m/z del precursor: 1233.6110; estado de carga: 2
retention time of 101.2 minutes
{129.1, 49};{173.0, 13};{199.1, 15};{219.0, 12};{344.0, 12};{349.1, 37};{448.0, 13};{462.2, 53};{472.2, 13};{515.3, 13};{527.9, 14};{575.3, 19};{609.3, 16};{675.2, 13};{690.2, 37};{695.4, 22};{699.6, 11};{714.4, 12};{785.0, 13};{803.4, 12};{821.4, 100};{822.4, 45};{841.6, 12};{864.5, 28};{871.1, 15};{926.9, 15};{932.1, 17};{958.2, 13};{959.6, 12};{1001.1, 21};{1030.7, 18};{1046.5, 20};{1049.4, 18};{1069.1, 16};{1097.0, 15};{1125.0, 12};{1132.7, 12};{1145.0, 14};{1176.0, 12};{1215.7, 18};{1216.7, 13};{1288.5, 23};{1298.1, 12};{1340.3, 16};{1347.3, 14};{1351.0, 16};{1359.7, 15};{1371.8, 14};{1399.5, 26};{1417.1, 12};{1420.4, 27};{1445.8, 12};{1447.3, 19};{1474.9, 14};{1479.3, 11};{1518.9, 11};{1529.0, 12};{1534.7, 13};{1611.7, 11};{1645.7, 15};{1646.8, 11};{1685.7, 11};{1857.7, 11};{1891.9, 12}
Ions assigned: y3 +MAK 349.1, y5 +FI 609.3, y7 +PD 821.4, y9 +LD 1049.4, y12 +LEE 1420.4, y13 +N 1534.7, y16 +DIE 1891.9, b2 +AF 219.0, b5 +KDI 575.3, b6 +D 690.2, b7 +I 803.4, b9 +EN 1046.5, b11 +LE 1288.5, b14 +ELD 1645.7, b16 +PD 1857.7, y1-H2O 129.1, b12-H2O 1399.5, y4 or b4 462.2, b19^2 or y19^2 1125.0, y7 iso1 822.4, b14 iso1 1646.8
ID: AFKDIDIENLEELDPDFIMAK - firm, 99%
Backbone bonds with an ion: 11 of 20 | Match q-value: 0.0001 | Residues whose order the peaks leave open: A1-F2, K3-I5, L10-E11, L13-D14, P15-D16, F17-I18, M19-K21

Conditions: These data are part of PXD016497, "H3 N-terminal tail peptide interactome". The sample was obtained from Xenopus laevis. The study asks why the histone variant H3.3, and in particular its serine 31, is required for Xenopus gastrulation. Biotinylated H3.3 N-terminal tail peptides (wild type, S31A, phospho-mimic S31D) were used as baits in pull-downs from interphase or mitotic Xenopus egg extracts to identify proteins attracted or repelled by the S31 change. Protease for the digest: trypsin. Tandem mass spectra were obtained on Orbitrap Fusion by means of HCD fragmentation. Fragments were measured at unit resolution, so match them within 0.5 m/z.